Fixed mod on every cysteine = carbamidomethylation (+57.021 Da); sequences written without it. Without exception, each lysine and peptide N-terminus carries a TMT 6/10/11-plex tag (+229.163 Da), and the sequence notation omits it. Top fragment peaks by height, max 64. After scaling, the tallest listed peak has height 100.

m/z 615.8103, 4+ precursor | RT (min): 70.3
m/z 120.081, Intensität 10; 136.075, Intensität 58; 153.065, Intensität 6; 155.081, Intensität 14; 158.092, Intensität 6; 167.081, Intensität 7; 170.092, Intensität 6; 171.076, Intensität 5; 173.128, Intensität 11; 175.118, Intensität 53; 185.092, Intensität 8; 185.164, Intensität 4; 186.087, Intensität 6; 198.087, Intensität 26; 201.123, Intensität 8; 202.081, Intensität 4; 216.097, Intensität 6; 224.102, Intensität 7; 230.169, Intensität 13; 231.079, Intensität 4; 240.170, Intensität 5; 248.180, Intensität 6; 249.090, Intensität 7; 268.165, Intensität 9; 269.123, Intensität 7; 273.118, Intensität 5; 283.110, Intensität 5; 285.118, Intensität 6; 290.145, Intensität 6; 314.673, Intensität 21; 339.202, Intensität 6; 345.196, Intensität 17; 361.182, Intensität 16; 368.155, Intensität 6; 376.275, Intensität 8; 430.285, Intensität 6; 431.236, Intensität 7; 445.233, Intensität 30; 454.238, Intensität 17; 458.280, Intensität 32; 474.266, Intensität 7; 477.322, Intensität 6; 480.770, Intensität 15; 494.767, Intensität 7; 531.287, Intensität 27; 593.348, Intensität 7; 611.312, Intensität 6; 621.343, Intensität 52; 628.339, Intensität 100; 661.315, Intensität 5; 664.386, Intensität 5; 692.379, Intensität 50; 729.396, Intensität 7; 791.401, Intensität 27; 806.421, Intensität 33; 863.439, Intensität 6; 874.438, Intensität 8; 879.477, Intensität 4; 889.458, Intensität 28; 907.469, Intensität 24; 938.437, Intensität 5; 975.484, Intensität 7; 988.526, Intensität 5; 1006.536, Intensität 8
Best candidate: DLYANTVLSGGTTM(ox)YPGIADR 0.50; else DLYANTVLSGGTTM(ox)YPGLADR 0.50
The sequence fits with Ile and with Leu.
Assigned peaks under the best match: [(136.08, "immonium Y"), (155.08, "internal PG"), (158.09, "y1-NH3"), (173.13, "internal TV-CO"), (175.12, "y1"), (186.09, "internal AN"), (198.09, "internal NT-H2O"), (201.12, "internal TV"), (202.08, "internal SGG"), (216.10, "internal NT"), (230.17, "intact tag"), (231.08, "internal TM(ox)-H2O"), (249.09, "internal TM(ox)"), (268.17, "internal PGI"), (273.12, "y2-NH3"), (290.15, "y2"), (314.67, "y6(2+)"), (339.20, "internal PGIA"), (345.20, "b1"), (361.18, "y3"), (430.29, "a2"), (458.28, "b2"), (474.27, "y4"), (531.29, "y5"), (593.35, "a3"), (611.31, "prec-H2O(4+)"), (621.34, "b3"), (628.34, "y6"), (664.39, "a4"), (692.38, "b4"), (791.40, "y7"), (806.42, "b5"), (874.44, "y8-CH4SO"), (879.48, "a6"), (889.46, "b6-H2O"), (907.47, "b6"), (938.44, "y8"), (975.48, "y9-CH4SO"), (988.53, "b7-H2O"), (1006.54, "b7")]

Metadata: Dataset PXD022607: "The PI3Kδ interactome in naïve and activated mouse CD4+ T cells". The analysed material came from Mus musculus. Experimental condition: material: CD4+ T cell blasts; extract: streptavidin affinity purification; mixed: p110δ-AviTag vs control pull-down, unstimulated vs TCR-stimulated. Enzymatic digestion was performed using trypsin. Instrument: Q Exactive Plus; fragmentation: HCD.